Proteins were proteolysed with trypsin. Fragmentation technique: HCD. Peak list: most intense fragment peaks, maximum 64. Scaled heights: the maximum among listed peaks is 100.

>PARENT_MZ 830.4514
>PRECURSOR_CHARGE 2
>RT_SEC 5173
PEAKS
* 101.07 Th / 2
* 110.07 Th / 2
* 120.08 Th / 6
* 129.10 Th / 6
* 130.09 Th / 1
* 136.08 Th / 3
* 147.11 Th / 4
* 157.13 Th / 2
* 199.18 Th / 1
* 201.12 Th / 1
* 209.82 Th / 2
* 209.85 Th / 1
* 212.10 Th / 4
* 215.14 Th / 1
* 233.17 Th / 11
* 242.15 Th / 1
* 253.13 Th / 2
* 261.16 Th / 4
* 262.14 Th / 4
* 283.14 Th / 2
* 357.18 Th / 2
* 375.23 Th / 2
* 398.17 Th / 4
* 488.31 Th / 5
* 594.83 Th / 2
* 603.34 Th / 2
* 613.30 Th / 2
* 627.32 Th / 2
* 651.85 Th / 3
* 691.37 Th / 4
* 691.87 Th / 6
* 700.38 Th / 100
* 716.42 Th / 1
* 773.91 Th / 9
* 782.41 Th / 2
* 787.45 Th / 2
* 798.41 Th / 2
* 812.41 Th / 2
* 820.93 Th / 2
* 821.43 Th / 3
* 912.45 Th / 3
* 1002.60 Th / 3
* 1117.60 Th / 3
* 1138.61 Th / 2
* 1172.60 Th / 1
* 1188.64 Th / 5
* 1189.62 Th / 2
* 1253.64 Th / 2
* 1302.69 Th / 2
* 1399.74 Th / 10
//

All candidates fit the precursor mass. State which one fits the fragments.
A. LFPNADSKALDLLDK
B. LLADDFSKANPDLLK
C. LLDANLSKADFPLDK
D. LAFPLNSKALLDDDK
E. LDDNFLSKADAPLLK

The answer is LFPNADSKALDLLDK, option A.

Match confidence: high
Fragment matches:
F immonium: 120.08
y1-H2O+: 129.10
y1-NH3+: 130.09
y1+: 147.11
internal PN: 212.10
a2+: 233.17
b2+: 261.16
y2+: 262.14
internal PNA: 283.14
y3+: 375.23
internal PNAD: 398.17
y4+: 488.31
y11++: 594.83
y5+: 603.34
internal PNADSK: 613.30
y12++: 651.85
b13-NH3++: 691.37
y13-NH3++: 691.87
y13++: 700.38
y6+: 716.42
y14++: 773.91
y7+: 787.45
y10+: 1117.60
b11+: 1172.60
y11+: 1188.64
y12+: 1302.69
y13+: 1399.74